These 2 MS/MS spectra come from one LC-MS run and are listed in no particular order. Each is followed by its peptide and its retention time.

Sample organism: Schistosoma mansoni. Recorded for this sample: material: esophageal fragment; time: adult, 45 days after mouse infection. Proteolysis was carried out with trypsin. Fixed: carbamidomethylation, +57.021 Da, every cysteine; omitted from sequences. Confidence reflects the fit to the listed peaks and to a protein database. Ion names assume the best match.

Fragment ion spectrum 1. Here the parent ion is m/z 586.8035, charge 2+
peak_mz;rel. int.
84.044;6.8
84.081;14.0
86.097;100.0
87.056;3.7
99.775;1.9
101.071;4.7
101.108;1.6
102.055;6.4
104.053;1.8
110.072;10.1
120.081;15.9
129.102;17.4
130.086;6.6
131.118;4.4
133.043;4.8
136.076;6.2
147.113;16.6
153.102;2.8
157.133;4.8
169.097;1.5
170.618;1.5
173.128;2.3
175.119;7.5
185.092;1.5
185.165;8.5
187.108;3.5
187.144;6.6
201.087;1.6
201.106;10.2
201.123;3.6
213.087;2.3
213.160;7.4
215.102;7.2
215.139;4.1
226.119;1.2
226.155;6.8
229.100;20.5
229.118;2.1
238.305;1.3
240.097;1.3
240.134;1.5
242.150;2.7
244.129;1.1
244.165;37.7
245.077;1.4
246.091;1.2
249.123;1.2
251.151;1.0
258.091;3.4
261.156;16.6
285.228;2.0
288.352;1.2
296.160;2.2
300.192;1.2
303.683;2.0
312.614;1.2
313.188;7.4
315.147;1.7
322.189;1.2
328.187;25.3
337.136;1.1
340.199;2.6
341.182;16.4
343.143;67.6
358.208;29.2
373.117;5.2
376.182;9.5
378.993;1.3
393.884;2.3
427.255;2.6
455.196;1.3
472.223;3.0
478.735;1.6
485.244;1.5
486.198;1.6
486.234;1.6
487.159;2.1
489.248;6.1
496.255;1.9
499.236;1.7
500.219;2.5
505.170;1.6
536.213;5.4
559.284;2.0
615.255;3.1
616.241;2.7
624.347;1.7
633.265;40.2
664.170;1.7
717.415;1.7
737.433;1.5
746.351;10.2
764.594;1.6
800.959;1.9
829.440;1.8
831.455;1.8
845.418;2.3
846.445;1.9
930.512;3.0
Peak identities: y1 147.113, y2 261.156, y3 376.182, y4 536.213, y5 633.265, y6 746.351, y7 845.418, b2 215.102, b3 328.187, b4 427.255, y1-H2O 129.102, y1-NH3 130.086, y2-NH3 244.129, y5-NH3 616.241, a2 187.108, a3 300.192, internal PCN[+0.9840] 373.117, internal IPCN[+0.9840] 486.198, internal PCN[+0.9840]N 487.159, imm(K-NH3) 84.081, imm(L/I) 86.097, imm(N) 87.056, imm(K) 101.108, imm(C(cam)) 133.043
Top hit: VDIVIPCN[+0.9840]NK 95%
Retention time: 44.4 min

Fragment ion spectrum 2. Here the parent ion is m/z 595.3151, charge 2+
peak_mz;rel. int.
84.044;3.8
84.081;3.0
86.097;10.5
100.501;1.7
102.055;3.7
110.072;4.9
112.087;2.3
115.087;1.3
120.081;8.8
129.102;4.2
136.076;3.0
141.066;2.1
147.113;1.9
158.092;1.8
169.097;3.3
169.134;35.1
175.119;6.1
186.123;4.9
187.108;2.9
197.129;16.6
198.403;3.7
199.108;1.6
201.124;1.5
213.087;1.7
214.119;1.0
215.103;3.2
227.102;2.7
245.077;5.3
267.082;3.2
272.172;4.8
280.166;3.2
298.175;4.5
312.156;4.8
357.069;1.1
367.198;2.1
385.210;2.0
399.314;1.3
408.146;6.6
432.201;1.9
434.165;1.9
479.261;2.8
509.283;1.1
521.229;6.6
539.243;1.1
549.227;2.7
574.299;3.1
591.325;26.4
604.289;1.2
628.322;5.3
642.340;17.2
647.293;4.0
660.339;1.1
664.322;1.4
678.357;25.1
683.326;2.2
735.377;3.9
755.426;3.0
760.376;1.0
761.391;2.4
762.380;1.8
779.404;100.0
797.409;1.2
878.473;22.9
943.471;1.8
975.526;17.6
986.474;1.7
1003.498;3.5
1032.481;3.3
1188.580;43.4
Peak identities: y1 175.119, y5 591.325, y6 678.357, y7 779.404, y8 878.473, y9 975.526, b2 215.103, b3 312.156, y1-NH3 158.092, y5-NH3 574.299, y7-H2O 761.391, y7-NH3 762.380, y9-H2O^2 479.261, a2 187.108, internal PA 169.097, internal PV-CO 169.134, internal PV 197.129, internal VT 201.124, internal DP 213.087, internal PVT-H2O 280.166, internal PVT 298.175, internal PVTS 385.210, imm(R-NH3) 112.087, imm(F) 120.081
Top hit: VDPVTSPATFR 99%
Retention time: 39.7 min